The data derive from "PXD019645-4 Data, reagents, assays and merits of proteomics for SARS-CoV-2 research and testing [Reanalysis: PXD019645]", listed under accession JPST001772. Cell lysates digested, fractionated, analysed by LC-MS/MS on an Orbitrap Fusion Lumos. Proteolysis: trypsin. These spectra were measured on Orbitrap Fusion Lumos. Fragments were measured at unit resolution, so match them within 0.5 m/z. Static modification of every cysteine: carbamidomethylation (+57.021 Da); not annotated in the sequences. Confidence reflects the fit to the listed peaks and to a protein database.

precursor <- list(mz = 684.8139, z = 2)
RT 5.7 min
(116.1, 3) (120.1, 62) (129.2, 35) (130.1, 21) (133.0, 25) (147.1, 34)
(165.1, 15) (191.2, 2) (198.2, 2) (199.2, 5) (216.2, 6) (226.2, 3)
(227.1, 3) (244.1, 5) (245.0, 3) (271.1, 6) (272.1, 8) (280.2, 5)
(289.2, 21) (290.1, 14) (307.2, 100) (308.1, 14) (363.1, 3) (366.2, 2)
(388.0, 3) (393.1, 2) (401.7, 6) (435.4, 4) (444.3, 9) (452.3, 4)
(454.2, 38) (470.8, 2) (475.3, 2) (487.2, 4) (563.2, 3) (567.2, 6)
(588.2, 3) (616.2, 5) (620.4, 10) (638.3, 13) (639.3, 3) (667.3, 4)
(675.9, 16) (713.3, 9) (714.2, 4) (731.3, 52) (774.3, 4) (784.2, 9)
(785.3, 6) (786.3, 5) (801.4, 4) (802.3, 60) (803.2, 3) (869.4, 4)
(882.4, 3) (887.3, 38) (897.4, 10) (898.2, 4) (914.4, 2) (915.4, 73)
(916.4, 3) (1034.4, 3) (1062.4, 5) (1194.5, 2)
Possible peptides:
1. ENSREDALFCK, 0.99
PTMs: only the fixed ones | Error: -0.5 ppm | Bonds covered: 9 of 10 | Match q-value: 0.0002 | Measured neutral mass: 1367.613 Da | Order taken from the database: S3-R4
Identified fragments: [(120.1, "imm F"), (129.2, "y1-H2O"), (147.1, "y1"), (216.2, "a2"), (226.2, "b2-H2O"), (244.1, "b2"), (289.2, "y2-H2O"), (307.2, "y2"), (454.2, "y3"), (487.2, "b4"), (563.2, "y9^2"), (567.2, "y4"), (616.2, "b5"), (620.4, "y10^2"), (638.3, "y5"), (639.3, "y5 isotope"), (675.9, "precursor-H2O^2"), (713.3, "b6-H2O"), (731.3, "b6"), (774.3, "a7"), (784.2, "b7-H2O"), (802.3, "b7"), (803.2, "b7 isotope"), (882.4, "y7"), (897.4, "b8-H2O"), (898.2, "b8-H2O isotope"), (915.4, "b8"), (916.4, "b8 isotope"), (1062.4, "b9"), (1194.5, "a10")]